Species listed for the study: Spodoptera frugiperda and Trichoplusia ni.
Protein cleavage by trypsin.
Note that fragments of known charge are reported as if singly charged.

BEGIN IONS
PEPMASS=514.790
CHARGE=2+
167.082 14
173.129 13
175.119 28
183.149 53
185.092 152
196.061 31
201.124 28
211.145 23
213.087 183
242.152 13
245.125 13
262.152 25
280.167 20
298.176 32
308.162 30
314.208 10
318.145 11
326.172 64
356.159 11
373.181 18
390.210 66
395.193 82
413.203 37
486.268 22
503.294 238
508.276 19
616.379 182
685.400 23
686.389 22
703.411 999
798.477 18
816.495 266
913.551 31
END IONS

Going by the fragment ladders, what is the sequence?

The uncharged mass of the precursor at m/z 514.790 (2+) is 1027.565 Da.

y ions read from the C-terminal end; the starting point is water plus a proton (19.018):
y1 175.119: +156.101 = R
y2 262.152: +87.033 = S
y3 390.210: +128.058 = Q
y4 503.294: +113.084 = L/I
y5 616.379: +113.085 = L/I
y6 703.411: +87.032 = S
y7 816.495: +113.084 = L/I
y8 913.551: +97.056 = P
The last y ion falls 115.02 short of MH+, which corresponds to D

b series, N-terminal end first, starting from the mass of a proton (1.007):
b2 213.087: +212.080 = a gap that could be D + P
b3 326.172: +113.085 = L/I
b4 413.203: +87.031 = S

The peptide DPISILQSR is the match, with a theoretical mass of 1027.566 Da. These steps cannot tell L from I.

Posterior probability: 0.99
Peaks accounted for: y1 175.119; y2 262.152; y3 390.210; y4 503.294; y5 616.379; y6 703.411; y7 816.495; y8 913.551; b2 213.087; b3 326.172; b4 413.203; y2-NH3 245.125; y3-NH3 373.181; y4-NH3 486.268; y6-H2O 685.400; y6-NH3 686.389; y7-H2O 798.477; b3-H2O 308.162; b4-H2O 395.193; b5-H2O 508.276; a2 185.092; a3 298.176; internal-IS-CO 173.129; internal-PI-CO 183.149; internal-IS 201.124; internal-PI 211.145; internal-LQ 242.152; internal-ISI 314.208